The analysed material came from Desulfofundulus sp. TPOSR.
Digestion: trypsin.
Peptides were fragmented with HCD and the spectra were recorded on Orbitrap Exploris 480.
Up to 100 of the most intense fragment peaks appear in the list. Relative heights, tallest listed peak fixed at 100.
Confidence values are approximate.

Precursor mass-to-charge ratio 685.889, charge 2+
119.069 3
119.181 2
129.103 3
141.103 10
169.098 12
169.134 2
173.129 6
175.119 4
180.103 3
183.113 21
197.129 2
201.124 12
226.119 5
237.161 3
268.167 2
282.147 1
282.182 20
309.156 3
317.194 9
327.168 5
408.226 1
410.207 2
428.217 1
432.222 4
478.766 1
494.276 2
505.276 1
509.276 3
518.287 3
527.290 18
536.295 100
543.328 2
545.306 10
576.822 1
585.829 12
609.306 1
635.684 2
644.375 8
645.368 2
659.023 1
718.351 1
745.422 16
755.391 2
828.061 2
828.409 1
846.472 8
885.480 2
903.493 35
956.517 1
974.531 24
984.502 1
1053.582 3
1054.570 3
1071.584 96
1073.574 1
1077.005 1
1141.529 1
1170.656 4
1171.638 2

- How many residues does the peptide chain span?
  Its length is 14 residues.

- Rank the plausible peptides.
  VTVPAGTTVLDAAR
Estimated confidence: 0.99
Not ruled out: none found

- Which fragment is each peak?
  m/z 141.103: int PA-CO
m/z 169.098: int PA
m/z 169.134: int VP-CO
m/z 173.129: a2+
m/z 175.119: y1+
m/z 183.113: b2-H2O+
m/z 197.129: int VP
m/z 201.124: b2+
m/z 226.119: int PAG
m/z 268.167: int VPA
m/z 282.182: b3-H2O+
m/z 317.194: y3+
m/z 327.168: int PAGT
m/z 428.217: int PAGTT
m/z 432.222: y4+
m/z 478.766: y10-H2O++
m/z 536.295: y11++
m/z 545.306: y5+
m/z 576.822: y12-H2O++
m/z 585.829: y12++
m/z 644.375: y6+
m/z 745.422: y7+
m/z 846.472: y8+
m/z 885.480: y9-H2O+
m/z 903.493: y9+
m/z 956.517: y10-H2O+
m/z 974.531: y10+
m/z 1053.582: y11-H2O+
m/z 1071.584: y11+
m/z 1170.656: y12+

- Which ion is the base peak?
  The ion observed at m/z 536.295 is y11++. It represents the last 11 residues (PAGTTVLDAAR), charge 2+.

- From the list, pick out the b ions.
  b2.

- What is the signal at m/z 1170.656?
  The peak at m/z 1170.656 comes from y12+, that is, the last 12 residues (VPAGTTVLDAAR), charge 1+.